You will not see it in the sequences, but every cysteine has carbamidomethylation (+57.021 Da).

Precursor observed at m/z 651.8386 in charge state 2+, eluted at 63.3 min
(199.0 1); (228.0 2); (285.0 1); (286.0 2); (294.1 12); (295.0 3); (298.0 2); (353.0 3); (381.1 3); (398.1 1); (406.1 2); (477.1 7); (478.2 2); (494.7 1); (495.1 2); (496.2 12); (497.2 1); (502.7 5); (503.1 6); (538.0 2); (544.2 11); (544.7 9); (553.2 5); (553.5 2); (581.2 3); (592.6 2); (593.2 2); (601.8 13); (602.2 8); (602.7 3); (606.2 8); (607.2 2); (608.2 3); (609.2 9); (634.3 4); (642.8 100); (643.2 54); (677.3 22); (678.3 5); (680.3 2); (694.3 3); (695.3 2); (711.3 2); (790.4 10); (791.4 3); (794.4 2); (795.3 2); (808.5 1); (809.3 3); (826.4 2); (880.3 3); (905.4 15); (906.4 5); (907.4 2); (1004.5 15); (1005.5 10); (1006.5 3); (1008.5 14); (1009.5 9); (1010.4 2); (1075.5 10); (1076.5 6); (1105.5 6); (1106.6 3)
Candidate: QVGLDIAEAMQK 0.99
Mods: none
Formula: C55H95N15O19S
Precursor mass error: -1.8 ppm
Explained intensity: 51%
Cleavages seen: 7 of 11
Measured neutral mass: 1301.663 Da
Order not shown by the fragments: Q1-V2, G3-L4, M10-K12
Peak labels:
* 381.1 = b4-NH3
* 406.1 = y3
* 477.1 = y4
* 478.2 = y4 13C
* 495.1 = b5-H2O
* 496.2 = b5-NH3
* 497.2 = b5-NH3 13C
* 606.2 = y5
* 607.2 = y5 13C
* 608.2 = b6-H2O
* 609.2 = b6-NH3
* 642.8 = precursor-H2O^2
* 677.3 = y6
* 678.3 = y6 13C
* 680.3 = b7-NH3
* 790.4 = y7
* 791.4 = y7 13C
* 809.3 = b8-NH3
* 826.4 = b8
* 880.3 = b9-NH3
* 905.4 = y8
* 906.4 = y8 13C
* 1075.5 = y10
* 1076.5 = y10 13C

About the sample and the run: Source species: Rhizobium cf. leguminosarum. Proteins were cut into peptides with trypsin. For these measurements the instrument was LTQ Orbitrap Elite and fragmentation was done by CID. Fragment tolerance: 0.5 m/z.